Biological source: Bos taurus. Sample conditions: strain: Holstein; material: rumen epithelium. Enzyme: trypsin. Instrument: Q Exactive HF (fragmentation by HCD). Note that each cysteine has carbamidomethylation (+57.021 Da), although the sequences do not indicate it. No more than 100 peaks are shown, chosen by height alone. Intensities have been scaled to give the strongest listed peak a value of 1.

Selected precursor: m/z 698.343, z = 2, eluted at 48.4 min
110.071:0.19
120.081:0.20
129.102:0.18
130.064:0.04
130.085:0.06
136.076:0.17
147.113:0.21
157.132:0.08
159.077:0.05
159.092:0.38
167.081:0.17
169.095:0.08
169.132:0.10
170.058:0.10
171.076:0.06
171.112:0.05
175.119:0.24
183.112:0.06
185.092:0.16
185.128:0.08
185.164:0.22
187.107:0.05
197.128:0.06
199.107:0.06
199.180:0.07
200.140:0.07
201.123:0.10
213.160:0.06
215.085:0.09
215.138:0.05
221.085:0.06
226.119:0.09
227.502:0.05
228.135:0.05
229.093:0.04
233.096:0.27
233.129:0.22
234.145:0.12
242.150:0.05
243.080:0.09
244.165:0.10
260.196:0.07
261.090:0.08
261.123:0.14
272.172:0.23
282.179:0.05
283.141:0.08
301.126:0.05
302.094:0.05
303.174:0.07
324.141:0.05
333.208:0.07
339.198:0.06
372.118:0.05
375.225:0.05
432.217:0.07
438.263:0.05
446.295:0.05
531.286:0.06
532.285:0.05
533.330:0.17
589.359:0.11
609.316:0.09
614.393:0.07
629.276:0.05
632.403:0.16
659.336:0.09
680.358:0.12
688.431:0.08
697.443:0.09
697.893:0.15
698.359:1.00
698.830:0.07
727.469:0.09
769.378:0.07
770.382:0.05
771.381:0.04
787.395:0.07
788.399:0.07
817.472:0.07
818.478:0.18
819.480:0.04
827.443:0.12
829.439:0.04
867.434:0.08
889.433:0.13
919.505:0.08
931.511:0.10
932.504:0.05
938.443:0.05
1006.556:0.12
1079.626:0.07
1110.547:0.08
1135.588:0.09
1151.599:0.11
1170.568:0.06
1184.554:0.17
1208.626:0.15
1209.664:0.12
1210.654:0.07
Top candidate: EMESTWVSLVSK (99%)
Mods: none | Formula: C61H98N14O21S | Monoisotopic mass: 1394.6752 Da | Matched intensity: 23% | Backbone bonds with an ion: 9 of 11 | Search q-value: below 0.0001 | Source protein: Pre-mRNA-splicing factor SPF27 (BCAS2, Q5E9D4) | Location: 180-191 | Organism: Bos taurus | Measured neutral mass: 1394.671 Da
Assigned peaks:
129.10 → y1-H2O
130.09 → y1-NH3
147.11 → y1
159.09 → imm. W
233.10 → a2
234.15 → y2
243.08 → b2-H2O
261.09 → b2
333.21 → y3
372.12 → b3-H2O
446.30 → y4
533.33 → y5
614.39 → y6-H2O
632.40 → y6
818.48 → y7
819.48 → y7 M+1
1006.56 → y9
1135.59 → y10